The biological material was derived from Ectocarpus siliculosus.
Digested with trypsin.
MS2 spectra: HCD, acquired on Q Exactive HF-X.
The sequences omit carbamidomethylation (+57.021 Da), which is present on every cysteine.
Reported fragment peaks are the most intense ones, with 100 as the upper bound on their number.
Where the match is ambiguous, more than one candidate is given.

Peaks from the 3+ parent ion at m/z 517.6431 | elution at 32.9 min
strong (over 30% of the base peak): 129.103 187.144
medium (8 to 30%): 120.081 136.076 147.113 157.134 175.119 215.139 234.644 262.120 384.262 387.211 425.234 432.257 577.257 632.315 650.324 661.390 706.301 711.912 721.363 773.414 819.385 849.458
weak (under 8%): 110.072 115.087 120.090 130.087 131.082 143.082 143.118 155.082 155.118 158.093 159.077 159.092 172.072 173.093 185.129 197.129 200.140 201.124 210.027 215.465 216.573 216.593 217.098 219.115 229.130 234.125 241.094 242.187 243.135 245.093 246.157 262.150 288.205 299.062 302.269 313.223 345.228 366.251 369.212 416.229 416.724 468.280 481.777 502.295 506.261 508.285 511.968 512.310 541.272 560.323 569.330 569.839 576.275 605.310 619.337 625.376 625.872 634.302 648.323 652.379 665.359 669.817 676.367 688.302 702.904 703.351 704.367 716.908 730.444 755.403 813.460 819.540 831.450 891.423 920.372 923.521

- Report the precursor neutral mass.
  Evaluating 3 × (m/z − 1.00728) gives 1549.907 Da.

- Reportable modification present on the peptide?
  The answer is no.

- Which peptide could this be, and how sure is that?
  KTALTIGIAVDHRR, almost certain

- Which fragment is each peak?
  175.12 (y1), 468.28 (y3), 234.64 (y3 2+), 923.52 (y8), 569.33 (y10 2+), 625.87 (y11 2+), 661.39 (y12 2+), 711.91 (y13 2+), 158.09 (y1-NH3), 560.32 (y10-H2O 2+), 652.38 (y12-H2O 2+), 702.90 (y13-H2O 2+), 511.97 (parent-NH3 3+), 110.07 (immonium H)

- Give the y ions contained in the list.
  y1, y3, y8, y10, y11, y12 and y13.

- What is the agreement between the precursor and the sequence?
  Error in ppm: +1.4 (calculated m/z 517.6424).

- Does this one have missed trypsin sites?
  2, C-terminal to K1 and R13.